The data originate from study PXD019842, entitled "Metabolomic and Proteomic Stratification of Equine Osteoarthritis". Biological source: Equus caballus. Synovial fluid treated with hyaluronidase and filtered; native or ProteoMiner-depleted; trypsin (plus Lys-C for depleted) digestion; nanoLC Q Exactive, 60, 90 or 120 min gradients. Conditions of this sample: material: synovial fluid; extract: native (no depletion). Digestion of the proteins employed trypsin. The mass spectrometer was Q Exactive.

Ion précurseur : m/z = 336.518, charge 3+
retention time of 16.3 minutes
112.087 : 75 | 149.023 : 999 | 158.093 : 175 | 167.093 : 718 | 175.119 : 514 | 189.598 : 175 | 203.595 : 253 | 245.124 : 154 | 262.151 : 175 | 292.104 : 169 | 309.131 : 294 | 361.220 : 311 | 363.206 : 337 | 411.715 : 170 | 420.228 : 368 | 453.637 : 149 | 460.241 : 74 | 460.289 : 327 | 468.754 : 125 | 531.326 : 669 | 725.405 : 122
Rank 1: APNH[Carbamidomethyl]AVVSR, 90%
Modifications: carbamidomethylation on H4 | Theoretical neutral mass: 1006.5308 Da | Observed mass: 1006.532 Da
Fragment matches:
R-NH3 immonium 112.087
y1-NH3 158.093
y1 175.119
y2-NH3 245.124
y2 262.151
internal NH[Carbamidomethyl] 309.131
y3 361.220
y6 2+ 363.206
y7-NH3 2+ 411.715
y7 2+ 420.228
y8-NH3 2+ 460.241
y4 460.289
y8 2+ 468.754
y5 531.326
y6 725.405